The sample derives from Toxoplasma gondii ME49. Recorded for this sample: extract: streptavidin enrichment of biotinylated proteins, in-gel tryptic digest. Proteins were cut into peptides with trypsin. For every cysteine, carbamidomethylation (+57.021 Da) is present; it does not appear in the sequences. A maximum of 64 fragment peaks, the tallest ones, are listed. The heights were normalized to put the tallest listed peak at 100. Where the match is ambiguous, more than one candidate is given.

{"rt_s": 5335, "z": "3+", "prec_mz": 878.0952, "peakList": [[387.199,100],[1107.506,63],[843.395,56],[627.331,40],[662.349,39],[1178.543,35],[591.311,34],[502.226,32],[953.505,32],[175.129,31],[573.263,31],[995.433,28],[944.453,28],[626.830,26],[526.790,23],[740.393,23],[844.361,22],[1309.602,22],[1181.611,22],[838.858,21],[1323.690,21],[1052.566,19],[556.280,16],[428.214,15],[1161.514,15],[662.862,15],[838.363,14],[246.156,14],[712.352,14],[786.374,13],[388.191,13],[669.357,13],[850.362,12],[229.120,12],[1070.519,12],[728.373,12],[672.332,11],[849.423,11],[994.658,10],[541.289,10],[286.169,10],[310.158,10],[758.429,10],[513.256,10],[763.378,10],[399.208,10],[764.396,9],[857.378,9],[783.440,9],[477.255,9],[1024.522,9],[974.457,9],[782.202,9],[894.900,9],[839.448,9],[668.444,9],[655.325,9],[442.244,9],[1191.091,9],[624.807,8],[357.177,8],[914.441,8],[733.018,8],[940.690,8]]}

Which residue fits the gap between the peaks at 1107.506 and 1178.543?
That is a gap of 71.037, so it matches alanine (A) (residue mass 71.037).

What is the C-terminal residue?
Arginine (R)

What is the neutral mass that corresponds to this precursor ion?
The m/z less the proton mass (1.00728), all multiplied by 3, is 2631.264 Da.

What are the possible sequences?
LGIDAAGAAGGVVEAAMAYTGNVADPDR 0.99

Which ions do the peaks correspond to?
y3 (387.199) | y10 (1107.506) | y8 (843.395) | y11 (1178.543) | y4 (502.226) | b12 (953.505) | y5 (573.263) | b9 (740.393) | b14 (1181.611) | b16 (1323.690) | b13 (1052.566) | y11-NH3 (1161.514) | y7 (786.374) | b8 (669.357) | internal ID (229.120) | y6 (672.332) | internal GIDA (357.177)

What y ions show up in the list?
y3, y4, y5, y6, y7, y8, y10 and y11.

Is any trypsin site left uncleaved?
None present.

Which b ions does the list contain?
b8, b9, b12, b13, b14 and b16.